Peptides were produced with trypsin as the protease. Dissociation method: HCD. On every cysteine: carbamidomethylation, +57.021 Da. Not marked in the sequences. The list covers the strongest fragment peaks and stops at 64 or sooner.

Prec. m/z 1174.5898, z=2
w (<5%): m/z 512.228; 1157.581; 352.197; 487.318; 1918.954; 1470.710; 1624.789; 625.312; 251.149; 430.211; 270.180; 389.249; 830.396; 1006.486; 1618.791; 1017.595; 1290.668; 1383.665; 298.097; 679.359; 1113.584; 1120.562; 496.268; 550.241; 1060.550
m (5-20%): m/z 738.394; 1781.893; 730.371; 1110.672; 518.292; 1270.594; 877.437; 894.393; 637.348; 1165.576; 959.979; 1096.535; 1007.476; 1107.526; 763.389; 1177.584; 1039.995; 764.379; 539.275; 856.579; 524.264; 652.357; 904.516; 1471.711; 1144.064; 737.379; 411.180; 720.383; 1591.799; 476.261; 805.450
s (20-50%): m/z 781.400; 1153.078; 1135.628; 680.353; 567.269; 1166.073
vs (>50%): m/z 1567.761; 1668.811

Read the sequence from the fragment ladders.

Neutral mass 2347.165 Da (precursor m/z 1174.5898, 2+).

Stepping through the y ions from the C-terminus, beginning from water plus a proton (19.018):
y ion 389.249: +370.231 = an unread stretch
y ion 518.292: +129.043 = E
y ion 730.371: +212.079 = a gap, perhaps D + P
y ion 877.437: +147.066 = F
y ion 1006.486: +129.049 = E
y ion 1107.526: +101.040 = T
y ion 1270.594: +163.068 = Y
y ion 1383.665: +113.071 = L/I
y ion 1470.710: +87.045 = S
y ion 1567.761: +97.051 = P
y ion 1668.811: +101.050 = T
y ion 1781.893: +113.082 = L/I
y ion 1918.954: +137.061 = H
MH+ minus the last y ion: 429.22 = an unread stretch

b-ion series, N-terminus onward, starting at 1.007 (a proton):
b2 270.180: +269.173 = a gap, perhaps L/I + R
b3 430.211: +160.031 = C(+57.02)
b4 567.269: +137.058 = H
b5 680.353: +113.084 = L/I
b6 781.400: +101.047 = T
b ion 1471.711: +690.311 = an unread stretch
b ion 1618.791: +147.080 = F

So far the sequence reads <gap 269.173>CHLTPSLYTEF<gap 212.079>E<gap 370.231>, with masses in place of the unread parts. L = Leu or Ile.

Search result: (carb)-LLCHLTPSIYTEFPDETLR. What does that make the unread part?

269.173: (carb)-LL, 269.174 by calculation
212.079: PD, 212.080 by calculation
370.231: TLR, 370.233 by calculation
The whole peptide comes to 2347.152 Da, against 2347.165 measured.

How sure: almost certain
Matched peaks: 251.149: int. HL | 270.180: b(2)+ | 298.097: int. CH | 352.197: int. HLT | 389.249: y(3)+ | 411.180: int. LCH | 430.211: b(3)+ | 512.228: int. CHLT | 518.292: y(4)+ | 524.264: int. LCHL | 539.275: a(4)+ | 567.269: b(4)+ | 652.357: a(5)+ | 680.353: b(5)+ | 730.371: y(6)+ | 763.389: b(6)-H2O+ | 781.400: b(6)+ | 877.437: y(7)+ | 959.979: y(16)++ | 1006.486: y(8)+ | 1039.995: y(17)++ | 1060.550: b(9)-H2O+ | 1096.535: y(18)++ | 1107.526: y(9)+ | 1165.576: prec-H2O++ | 1166.073: prec-NH3++ | 1270.594: y(10)+ | 1383.665: y(11)+ | 1470.710: y(12)+ | 1471.711: b(12)+ | 1567.761: y(13)+ | 1618.791: b(13)+ | 1668.811: y(14)+ | 1781.893: y(15)+ | 1918.954: y(16)+